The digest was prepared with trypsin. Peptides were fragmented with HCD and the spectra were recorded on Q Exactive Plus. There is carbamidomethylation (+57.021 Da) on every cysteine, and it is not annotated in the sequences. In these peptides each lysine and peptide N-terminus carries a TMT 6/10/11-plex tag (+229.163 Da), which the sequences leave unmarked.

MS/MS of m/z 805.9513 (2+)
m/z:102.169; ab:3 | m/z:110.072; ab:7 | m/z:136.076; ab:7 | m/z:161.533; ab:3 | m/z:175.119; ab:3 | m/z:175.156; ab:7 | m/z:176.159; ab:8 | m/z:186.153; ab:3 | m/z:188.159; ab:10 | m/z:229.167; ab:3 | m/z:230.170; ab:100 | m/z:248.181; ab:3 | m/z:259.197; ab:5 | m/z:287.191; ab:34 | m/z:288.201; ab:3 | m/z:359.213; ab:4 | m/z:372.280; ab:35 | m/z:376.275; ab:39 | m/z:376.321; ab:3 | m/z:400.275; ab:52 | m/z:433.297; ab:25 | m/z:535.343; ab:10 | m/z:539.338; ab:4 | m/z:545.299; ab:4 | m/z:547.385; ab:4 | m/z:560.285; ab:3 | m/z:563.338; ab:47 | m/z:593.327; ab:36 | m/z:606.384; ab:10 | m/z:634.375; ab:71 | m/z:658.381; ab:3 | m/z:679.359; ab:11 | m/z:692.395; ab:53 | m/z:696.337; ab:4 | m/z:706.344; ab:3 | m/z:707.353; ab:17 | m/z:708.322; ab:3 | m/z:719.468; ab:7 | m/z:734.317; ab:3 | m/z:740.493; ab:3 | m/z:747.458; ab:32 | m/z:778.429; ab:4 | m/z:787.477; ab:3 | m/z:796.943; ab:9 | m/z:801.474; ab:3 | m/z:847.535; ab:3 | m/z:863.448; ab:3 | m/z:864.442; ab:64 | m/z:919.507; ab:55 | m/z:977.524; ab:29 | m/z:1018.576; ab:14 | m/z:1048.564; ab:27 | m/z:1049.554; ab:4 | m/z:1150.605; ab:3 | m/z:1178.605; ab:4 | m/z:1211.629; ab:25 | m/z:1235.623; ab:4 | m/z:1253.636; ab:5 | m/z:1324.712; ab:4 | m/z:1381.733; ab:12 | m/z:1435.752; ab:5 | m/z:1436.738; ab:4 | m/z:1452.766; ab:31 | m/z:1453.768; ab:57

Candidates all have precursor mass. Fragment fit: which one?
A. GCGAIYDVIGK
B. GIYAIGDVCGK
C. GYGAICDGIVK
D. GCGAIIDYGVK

Option B, GIYAIGDVCGK. How many b and y ions does each candidate match? 6 for A, 18 for B, 4 for C and 4 for D.

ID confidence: 0.99
What each peak is:
136.076,Imm-Y
230.170,intact tag
259.197,a1+
287.191,b1+
372.280,a2+
376.275,y1+
400.275,b2+
433.297,y2+
535.343,a3+
563.338,b3+
593.327,y3+
606.384,a4+
634.375,b4+
692.395,y4+
719.468,a5+
747.458,b5+
796.943,precursor-H2O++
864.442,y6+
919.507,b7+
977.524,y7+
1018.576,b8+
1048.564,y8+
1150.605,a9+
1178.605,b9+
1211.629,y9+
1235.623,b10+
1324.712,y10+